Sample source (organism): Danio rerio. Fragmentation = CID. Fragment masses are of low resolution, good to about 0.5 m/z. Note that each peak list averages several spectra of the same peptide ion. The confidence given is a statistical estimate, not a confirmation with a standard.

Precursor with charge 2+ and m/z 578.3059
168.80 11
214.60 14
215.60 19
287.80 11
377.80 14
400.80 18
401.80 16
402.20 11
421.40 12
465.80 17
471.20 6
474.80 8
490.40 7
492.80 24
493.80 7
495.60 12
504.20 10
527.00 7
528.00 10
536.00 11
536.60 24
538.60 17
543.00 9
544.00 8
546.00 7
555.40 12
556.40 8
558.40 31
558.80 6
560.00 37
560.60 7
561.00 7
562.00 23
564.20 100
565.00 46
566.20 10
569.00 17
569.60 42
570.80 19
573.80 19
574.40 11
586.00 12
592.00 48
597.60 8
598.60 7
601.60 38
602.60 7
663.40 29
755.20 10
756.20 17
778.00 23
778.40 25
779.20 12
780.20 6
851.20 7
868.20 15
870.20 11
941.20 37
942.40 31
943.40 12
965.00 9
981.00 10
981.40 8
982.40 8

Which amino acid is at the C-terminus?
Arginine, symbol R.

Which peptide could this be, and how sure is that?
1. VDYDVYLLR	99%

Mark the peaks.
| m/z | ion |
|---|---|
| 287.80 | y2 |
| 564.20 | y4 |
| 663.40 | y5 |
| 778.40 | y6 |
| 941.20 | y7 |
| 471.20 | y7++ |
| 377.80 | b3 |
| 492.80 | b4 |
| 592.00 | b5 |
| 755.20 | b6 |
| 868.20 | b7 |
| 981.40 | b8 |
| 474.80 | b4-H2O |
| 851.20 | b7-NH3 |
| 569.00 | prec-H2O++ |
| 493.80 | b4 iso1 |